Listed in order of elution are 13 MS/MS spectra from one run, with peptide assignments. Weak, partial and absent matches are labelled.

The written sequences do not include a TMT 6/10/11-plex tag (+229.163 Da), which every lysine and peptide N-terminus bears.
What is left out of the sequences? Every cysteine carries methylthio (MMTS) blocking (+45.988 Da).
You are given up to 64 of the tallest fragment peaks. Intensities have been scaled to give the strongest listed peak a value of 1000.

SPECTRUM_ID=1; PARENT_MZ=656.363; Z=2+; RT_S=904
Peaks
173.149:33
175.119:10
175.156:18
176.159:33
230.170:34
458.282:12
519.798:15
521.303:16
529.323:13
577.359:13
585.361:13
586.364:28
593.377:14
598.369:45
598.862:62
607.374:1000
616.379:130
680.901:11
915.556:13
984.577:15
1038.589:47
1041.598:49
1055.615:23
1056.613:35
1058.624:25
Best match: S(+79.97)TGGKAPR [0.90]
Backbone bonds with an ion: 2 of 7
Identified fragments:
607.374 → parent-H3PO4++
230.170 → cleaved tag
915.556 → y7+
458.282 → y7++
175.119 → y1+

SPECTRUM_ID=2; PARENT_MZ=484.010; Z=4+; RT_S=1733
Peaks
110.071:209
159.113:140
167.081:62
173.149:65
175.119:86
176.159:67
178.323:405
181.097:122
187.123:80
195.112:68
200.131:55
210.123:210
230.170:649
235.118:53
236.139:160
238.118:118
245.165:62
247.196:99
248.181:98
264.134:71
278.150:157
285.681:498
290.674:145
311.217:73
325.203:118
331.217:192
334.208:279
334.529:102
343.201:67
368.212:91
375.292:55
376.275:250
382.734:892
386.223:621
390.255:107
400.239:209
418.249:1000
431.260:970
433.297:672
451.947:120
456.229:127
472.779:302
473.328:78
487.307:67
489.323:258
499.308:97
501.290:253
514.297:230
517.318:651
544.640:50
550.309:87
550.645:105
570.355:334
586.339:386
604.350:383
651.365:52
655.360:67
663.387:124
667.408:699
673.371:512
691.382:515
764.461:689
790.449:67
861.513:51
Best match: TSVSSVTT(+79.97)PPPHGK [0.95]
Backbone bonds with an ion: 12 of 13
Identified fragments:
418.249 → b2+
431.260 → y6++
382.734 → y5++
667.408 → y4+
764.461 → y5+
433.297 → y2+
517.318 → b3+
230.170 → cleaved tag
691.382 → b5+
673.371 → b5-H2O+
285.681 → y3++
586.339 → b4-H2O+
604.350 → b4+
570.355 → y3+
472.779 → y7-H3PO4++
334.208 → y4++
489.323 → a3+
376.275 → y1+
110.071 → immonium H
400.239 → b2-H2O+
331.217 → b1+
663.387 → a5+
390.255 → a2+
499.308 → b3-H2O+
195.112 → internal PP
790.449 → b6+
235.118 → internal PH
861.513 → y6+

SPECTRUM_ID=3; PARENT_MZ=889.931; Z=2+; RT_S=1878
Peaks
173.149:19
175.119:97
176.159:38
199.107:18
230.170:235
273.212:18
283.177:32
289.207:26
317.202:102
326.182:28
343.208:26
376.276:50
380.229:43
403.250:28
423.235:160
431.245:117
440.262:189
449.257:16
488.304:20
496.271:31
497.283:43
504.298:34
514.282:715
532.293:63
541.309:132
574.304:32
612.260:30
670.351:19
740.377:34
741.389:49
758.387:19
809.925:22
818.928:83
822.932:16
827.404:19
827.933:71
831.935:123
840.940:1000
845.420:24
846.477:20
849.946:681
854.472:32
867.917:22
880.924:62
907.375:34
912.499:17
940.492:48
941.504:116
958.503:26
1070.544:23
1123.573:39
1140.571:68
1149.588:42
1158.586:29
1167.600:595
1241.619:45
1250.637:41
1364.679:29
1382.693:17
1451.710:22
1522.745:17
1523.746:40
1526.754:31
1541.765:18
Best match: SNT(+79.97)PESIAETPPAR [0.99]
Backbone bonds with an ion: 12 of 13
Protein's organism: Mus musculus
Identified fragments:
840.940 → parent-H3PO4++
514.282 → b3-H3PO4+
1167.600 → y11+
230.170 → cleaved tag
440.262 → y4+
423.235 → y4-NH3+
541.309 → y5+
431.245 → b2+
941.504 → y9+
317.202 → b1+
175.119 → y1+
1140.571 → b9-H3PO4+
880.924 → parent-H2O++
741.389 → y7+
940.492 → b7-H3PO4+
1241.619 → b10-H3PO4+
1149.588 → y11-H2O+
1250.637 → y12-H3PO4+
740.377 → b5-H3PO4+
907.375 → b6-H2O+
854.472 → y8+
612.260 → b3+
1364.679 → y13-H3PO4+
326.182 → y3-NH3+
403.250 → a2+
289.207 → a1+
343.208 → y3+
1070.544 → y10+
827.404 → b6-H3PO4+
670.351 → y6+
199.107 → internal TP

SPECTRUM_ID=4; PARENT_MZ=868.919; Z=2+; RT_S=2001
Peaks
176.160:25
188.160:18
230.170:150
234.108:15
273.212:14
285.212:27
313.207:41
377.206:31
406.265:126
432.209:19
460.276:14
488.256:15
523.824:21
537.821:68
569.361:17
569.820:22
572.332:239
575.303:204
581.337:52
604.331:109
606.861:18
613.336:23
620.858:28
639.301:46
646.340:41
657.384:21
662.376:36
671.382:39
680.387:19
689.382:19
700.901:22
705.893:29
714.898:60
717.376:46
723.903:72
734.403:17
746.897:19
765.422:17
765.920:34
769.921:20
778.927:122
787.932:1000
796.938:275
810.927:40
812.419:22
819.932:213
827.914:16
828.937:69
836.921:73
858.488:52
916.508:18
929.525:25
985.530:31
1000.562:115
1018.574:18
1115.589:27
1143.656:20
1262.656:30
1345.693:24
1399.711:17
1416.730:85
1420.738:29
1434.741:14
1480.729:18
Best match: M(+15.99)FDAAKS(+79.97)PTSQ [0.98]
Backbone bonds with an ion: 5 of 10
Protein's organism: Mus musculus
Identified fragments:
819.932 → parent-H3PO4++
575.303 → b3-CH4SO+
230.170 → cleaved tag
1000.562 → y8-H3PO4+
604.331 → b7-H3PO4++
836.921 → parent-CH4SO++
858.488 → y6-H3PO4+
639.301 → b3+
717.376 → b5-CH4SO+
646.340 → b4-CH4SO+
377.206 → b1+
1262.656 → y10-H3PO4+
1115.589 → y9-H3PO4+
929.525 → y7-H3PO4+
569.820 → b6++
432.209 → y4+
746.897 → b10-H3PO4++
234.108 → y2+
460.276 → b2-CH4SO+

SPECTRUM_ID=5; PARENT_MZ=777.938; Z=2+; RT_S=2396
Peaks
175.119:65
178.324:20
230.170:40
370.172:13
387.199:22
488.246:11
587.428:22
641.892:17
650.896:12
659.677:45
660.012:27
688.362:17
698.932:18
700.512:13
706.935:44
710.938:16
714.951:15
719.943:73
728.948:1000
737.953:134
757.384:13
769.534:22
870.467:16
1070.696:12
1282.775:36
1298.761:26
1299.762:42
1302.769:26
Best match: KLS(+79.97)ISTPDR [0.98]
Backbone bonds with an ion: 6 of 8
Protein's organism: Mus musculus
Identified fragments:
728.948 → parent-H3PO4++
175.119 → y1+
230.170 → cleaved tag
1282.775 → b8-H3PO4+
387.199 → y3+
769.534 → b3-H3PO4+
587.428 → b1+
641.892 → b8-H3PO4++
688.362 → y6+
870.467 → y8-H3PO4+
700.512 → b2+
370.172 → y3-NH3+
757.384 → y7-H3PO4+
1070.696 → b6-H3PO4+
488.246 → y4+

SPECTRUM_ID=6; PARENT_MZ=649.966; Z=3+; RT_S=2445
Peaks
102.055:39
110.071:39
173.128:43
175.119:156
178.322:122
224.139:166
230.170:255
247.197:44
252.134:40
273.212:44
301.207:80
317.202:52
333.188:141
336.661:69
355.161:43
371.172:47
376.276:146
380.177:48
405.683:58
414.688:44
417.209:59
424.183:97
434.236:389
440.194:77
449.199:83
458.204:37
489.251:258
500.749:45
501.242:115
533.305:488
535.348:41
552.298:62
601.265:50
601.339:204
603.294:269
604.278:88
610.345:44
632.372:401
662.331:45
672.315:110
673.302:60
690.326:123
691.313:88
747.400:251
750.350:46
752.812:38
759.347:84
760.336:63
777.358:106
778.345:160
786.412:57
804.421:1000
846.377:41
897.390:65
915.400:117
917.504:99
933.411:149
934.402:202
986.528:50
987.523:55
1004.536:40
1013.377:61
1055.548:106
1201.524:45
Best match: SGDNSSS(+79.97)SLGDVVTGTR [0.45]; alternatively SGDNSS(+79.97)SSLGDVVTGTR [0.35]; alternatively SGDNSSSS(+79.97)LGDVVTGTR [0.10]; alternatively SGDNS(+79.97)SSSLGDVVTGTR [0.10]
The doubt is over which residue is modified.
Protein's organism: Mus musculus
Identified fragments for the first candidate:
804.421 → y8+
533.305 → y5+
632.372 → y6+
434.236 → y4+
603.294 → b4+
489.251 → b3+
230.170 → cleaved tag
747.400 → y7+
175.119 → y1+
933.411 → b8-H3PO4+
333.188 → y3+
690.326 → b5+
672.315 → b5-H2O+
777.358 → b6+
917.504 → y9+
759.347 → b6-H2O+
760.336 → b6-NH3+
1013.377 → b8-H2O+
673.302 → y13++
417.209 → y4-NH3+
786.412 → y8-H2O+
987.523 → y10-H2O+ 13C
317.202 → b1+
986.528 → y10-H2O+
662.331 → a5+
846.377 → b7-H3PO4+
1004.536 → y10+

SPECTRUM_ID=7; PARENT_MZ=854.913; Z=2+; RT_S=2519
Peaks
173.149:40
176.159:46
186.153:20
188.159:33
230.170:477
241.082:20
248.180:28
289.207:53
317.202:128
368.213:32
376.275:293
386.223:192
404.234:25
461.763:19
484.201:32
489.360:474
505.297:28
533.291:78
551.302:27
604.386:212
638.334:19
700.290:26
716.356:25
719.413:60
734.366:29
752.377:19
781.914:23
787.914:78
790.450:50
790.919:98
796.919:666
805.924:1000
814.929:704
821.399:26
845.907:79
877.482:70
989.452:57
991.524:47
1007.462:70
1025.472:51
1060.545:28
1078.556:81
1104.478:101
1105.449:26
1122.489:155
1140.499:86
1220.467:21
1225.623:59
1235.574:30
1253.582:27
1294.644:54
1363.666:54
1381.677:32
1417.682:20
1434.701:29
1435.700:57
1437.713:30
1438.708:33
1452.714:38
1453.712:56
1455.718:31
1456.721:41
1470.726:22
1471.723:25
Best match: SS(+79.97)FSNSADDIK [0.95]
Backbone bonds with an ion: 10 of 10
Protein's organism: Mus musculus
Identified fragments:
805.924 → parent-H3PO4++
230.170 → cleaved tag
489.360 → y2+
376.275 → y1+
604.386 → y3+
386.223 → b2-H3PO4+
1122.489 → b9-H3PO4+
317.202 → b1+
1078.556 → y8+
845.907 → parent-H2O++
533.291 → b3-H3PO4+
1007.462 → b8-H3PO4+
877.482 → y6+
719.413 → y4+
1225.623 → y9+
1294.644 → y10-H3PO4+
289.207 → a1+
790.450 → y5+
991.524 → y7+
484.201 → b2+
1235.574 → b10-H3PO4+
734.366 → b5-H3PO4+
1060.545 → y8-H2O+
1105.449 → b8+
821.399 → b6-H3PO4+
700.290 → b4-H2O+
1220.467 → b9+

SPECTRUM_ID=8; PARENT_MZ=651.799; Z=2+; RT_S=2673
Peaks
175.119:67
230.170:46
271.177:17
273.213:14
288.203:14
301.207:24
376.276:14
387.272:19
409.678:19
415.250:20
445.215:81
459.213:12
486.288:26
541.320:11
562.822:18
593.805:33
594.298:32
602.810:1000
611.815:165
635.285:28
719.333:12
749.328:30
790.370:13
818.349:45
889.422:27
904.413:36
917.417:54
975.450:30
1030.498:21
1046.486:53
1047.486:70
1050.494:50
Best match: ANACNS(+79.97)VIR [0.99]
Backbone bonds with an ion: 8 of 8
Protein's organism: Mus musculus
Identified fragments:
602.810 → parent-H3PO4++
175.119 → y1+
917.417 → b7-H3PO4+
230.170 → cleaved tag
818.349 → b6-H3PO4+
904.413 → y8-H3PO4+
749.328 → b5+
635.285 → b4+
486.288 → b3+
301.207 → b1+
1030.498 → b8-H3PO4+
415.250 → b2+
387.272 → y3+
271.177 → y2-NH3+
273.213 → a1+
288.203 → y2+
790.370 → y7-H3PO4+
719.333 → y6-H3PO4+

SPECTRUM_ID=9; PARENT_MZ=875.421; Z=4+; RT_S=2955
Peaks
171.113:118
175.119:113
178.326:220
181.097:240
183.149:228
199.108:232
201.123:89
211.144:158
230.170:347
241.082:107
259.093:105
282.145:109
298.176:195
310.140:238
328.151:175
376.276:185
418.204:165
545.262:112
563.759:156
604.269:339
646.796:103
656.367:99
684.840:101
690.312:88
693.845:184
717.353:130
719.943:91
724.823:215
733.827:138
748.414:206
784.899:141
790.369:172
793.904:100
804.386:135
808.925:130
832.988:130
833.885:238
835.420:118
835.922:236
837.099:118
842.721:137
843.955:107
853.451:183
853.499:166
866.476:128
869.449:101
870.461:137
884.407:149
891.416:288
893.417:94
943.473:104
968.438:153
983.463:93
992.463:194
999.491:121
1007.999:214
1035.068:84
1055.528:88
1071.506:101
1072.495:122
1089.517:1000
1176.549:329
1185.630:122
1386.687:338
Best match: RSNS(+79.97)VDTGPSSSLSTPTEPLSPTSSLGEERN [0.55]; alternatively RS(+79.97)NSVDTGPSSSLSTPTEPLSPTSSLGEERN [0.35]
The doubt is over which residue is modified.
Protein's organism: Mus musculus
Identified fragments for the first candidate:
1089.517 → y10+
230.170 → cleaved tag
604.269 → y5+
1386.687 → y13+
1176.549 → y11+
891.416 → y8+
181.097 → internal TP-H2O
310.140 → internal PTE-H2O
833.885 → b14-H2O++
199.108 → internal TP
183.149 → internal PL-CO
1007.999 → y19++
298.176 → internal PLS
992.463 → y9+
693.845 → y13++
328.151 → internal PTE
790.369 → b13-H2O++
418.204 → y3+
211.144 → internal PL
563.759 → b8++
968.438 → b6+
884.407 → b15-H2O++
733.827 → b12-H2O++
870.461 → b6-H3PO4+
804.386 → y7+
717.353 → y6+
1072.495 → y10-NH3+
999.491 → y19-NH3++
171.113 → internal LG
545.262 → y10++
241.082 → internal EE-H2O
259.093 → internal EE
943.473 → b17-H3PO4++
646.796 → b10-H2O++
684.840 → y13-H2O++
1071.506 → y10-H2O+
793.904 → b14-H3PO4++
656.367 → b4-H3PO4+
893.417 → b15++
983.463 → b17-H2O++
201.123 → internal SL
690.312 → b11-H2O++

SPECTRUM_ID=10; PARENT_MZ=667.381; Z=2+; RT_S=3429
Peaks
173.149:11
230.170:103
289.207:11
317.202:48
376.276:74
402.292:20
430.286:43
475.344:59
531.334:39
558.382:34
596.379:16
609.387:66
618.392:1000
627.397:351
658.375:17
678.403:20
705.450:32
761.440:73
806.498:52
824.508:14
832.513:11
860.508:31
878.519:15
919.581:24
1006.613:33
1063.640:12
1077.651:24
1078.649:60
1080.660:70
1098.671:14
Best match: SITFT(+79.97)VK [0.95]
Backbone bonds with an ion: 6 of 6
Protein's organism: Mus musculus
Identified fragments:
618.392 → parent-H3PO4++
230.170 → cleaved tag
376.276 → y1+
761.440 → b5-H3PO4+
475.344 → y2+
806.498 → y5-H3PO4+
317.202 → b1+
430.286 → b2+
531.334 → b3+
558.382 → y3-H3PO4+
705.450 → y4-H3PO4+
860.508 → b6-H3PO4+
919.581 → y6-H3PO4+
402.292 → a2+
678.403 → b4+
658.375 → parent-H2O++
289.207 → a1+

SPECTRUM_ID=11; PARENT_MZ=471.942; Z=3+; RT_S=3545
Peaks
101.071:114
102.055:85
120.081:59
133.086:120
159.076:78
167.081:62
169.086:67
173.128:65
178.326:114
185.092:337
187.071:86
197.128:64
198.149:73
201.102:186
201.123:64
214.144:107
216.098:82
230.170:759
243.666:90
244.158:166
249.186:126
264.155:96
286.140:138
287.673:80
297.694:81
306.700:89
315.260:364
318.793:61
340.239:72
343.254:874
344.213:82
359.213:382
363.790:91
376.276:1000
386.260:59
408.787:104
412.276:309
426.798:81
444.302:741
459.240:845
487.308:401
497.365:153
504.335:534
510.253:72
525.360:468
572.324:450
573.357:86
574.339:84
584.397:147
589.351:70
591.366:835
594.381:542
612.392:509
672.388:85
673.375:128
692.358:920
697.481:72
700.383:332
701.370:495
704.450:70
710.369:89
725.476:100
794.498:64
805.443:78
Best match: LS(+79.97)LSLSQK [0.99]
Backbone bonds with an ion: 6 of 7
Protein's organism: Mus musculus
Identified fragments:
376.276 → y1+
692.358 → b4-H2O+
343.254 → b1+
591.366 → y3+
230.170 → cleaved tag
504.335 → y2+
612.392 → b4-H3PO4+
525.360 → b3-H3PO4+
487.308 → y2-NH3+
315.260 → a1+
412.276 → b2-H3PO4+
244.158 → y2-NH3++
101.071 → immonium Q
725.476 → b5-H3PO4+
710.369 → b4+
573.357 → y3-H2O+
574.339 → y3-NH3+
216.098 → internal SQ
344.213 → y4-NH3++
287.673 → y3-NH3++
805.443 → b5-H2O+
510.253 → b2+
704.450 → y4+
173.128 → internal LS-CO
201.123 → internal LS

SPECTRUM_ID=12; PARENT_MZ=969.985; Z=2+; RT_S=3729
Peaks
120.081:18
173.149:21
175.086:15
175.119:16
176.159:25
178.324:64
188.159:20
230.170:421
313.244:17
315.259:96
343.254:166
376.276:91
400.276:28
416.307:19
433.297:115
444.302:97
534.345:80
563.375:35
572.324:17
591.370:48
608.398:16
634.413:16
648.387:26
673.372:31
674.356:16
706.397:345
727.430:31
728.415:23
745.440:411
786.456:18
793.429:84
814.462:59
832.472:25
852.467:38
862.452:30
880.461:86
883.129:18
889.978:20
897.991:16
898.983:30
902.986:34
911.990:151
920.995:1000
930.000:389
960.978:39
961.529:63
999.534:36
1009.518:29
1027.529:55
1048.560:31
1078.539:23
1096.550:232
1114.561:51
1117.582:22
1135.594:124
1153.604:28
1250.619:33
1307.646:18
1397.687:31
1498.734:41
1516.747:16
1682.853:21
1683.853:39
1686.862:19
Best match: LTFDSSFS(+79.97)PNTGK [0.99]
Backbone bonds with an ion: 12 of 12
Protein's organism: Mus musculus
Identified fragments:
920.995 → parent-H3PO4++
230.170 → cleaved tag
745.440 → y5+
706.397 → b4+
1096.550 → b8-H3PO4+
343.254 → b1+
1135.594 → y9-H3PO4+
433.297 → y2+
444.302 → b2+
315.259 → a1+
376.276 → y1+
880.461 → b6+
793.429 → b5+
534.345 → y3+
961.529 → y7-H3PO4+
814.462 → y6-H3PO4+
1027.529 → b7+
591.370 → b3+
1498.734 → y12-H3PO4+
960.978 → parent-H2O++
852.467 → a6+
999.534 → a7+
563.375 → a3+
1250.619 → y10-H3PO4+
1048.560 → y8-H3PO4+
727.430 → y5-H2O+
1397.687 → y11-H3PO4+
862.452 → b6-H2O+
1009.518 → b7-H2O+
648.387 → y4+
728.415 → y5-NH3+
416.307 → a2+
1307.646 → b10-H3PO4+
120.081 → immonium F

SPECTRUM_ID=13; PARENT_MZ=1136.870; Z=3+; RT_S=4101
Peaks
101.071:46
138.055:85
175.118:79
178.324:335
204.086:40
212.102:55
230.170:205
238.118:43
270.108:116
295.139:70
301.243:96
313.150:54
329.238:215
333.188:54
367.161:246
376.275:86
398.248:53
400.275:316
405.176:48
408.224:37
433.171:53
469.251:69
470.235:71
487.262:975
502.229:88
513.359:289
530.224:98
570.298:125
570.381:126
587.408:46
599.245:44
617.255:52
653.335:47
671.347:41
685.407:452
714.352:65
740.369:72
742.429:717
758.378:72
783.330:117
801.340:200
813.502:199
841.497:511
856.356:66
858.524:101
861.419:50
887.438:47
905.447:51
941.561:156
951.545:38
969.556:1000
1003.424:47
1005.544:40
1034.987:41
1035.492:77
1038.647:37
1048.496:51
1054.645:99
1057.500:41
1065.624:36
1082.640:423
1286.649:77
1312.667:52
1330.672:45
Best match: VALGDGVQLPPGDYSTT(+79.97)PGGTLFSTT(+79.97)PGGTR [0.35]; alternatively VALGDGVQLPPGDY(+79.97)STTPGGTLFSTT(+79.97)PGGTR [0.30]; alternatively VALGDGVQLPPGDYS(+79.97)TTPGGTLFSTT(+79.97)PGGTR [0.15]; alternatively VALGDGVQLPPGDYST(+79.97)TPGGTLFSTT(+79.97)PGGTR [0.10]
The doubt is over which residue is modified.
Protein's organism: Mus musculus
Identified fragments for the first candidate:
969.556 → b8+
487.262 → y5+
742.429 → b6+
841.497 → b7+
685.407 → b5+
1082.640 → b9+
400.275 → b2+
513.359 → b3+
367.161 → internal PPGD
329.238 → b1+
230.170 → cleaved tag
813.502 → a7+
941.561 → a8+
570.381 → b4+
570.298 → y6-H3PO4+
270.108 → internal PGD
1054.645 → a9+
530.224 → internal PPGDY
301.243 → a1+
175.118 → y1+
758.378 → y8-H3PO4+
470.235 → y5-NH3+
469.251 → y5-H2O+
856.356 → y8+
212.102 → internal PGG
333.188 → y3+
313.150 → internal PGGT
433.171 → internal PGDY
617.255 → internal PPGDYS
905.447 → y9-H3PO4+
1003.424 → y9+
101.071 → immonium Q
1330.672 → y14-H3PO4+
671.347 → y7-H3PO4+
951.545 → b8-H2O+

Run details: The sample was prepared from Mus musculus. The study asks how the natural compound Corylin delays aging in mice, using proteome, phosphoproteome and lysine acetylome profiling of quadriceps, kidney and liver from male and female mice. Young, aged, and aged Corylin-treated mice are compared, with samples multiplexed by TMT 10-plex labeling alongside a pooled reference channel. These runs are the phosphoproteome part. Digestion protease: trypsin. Data were collected on Orbitrap Fusion Lumos.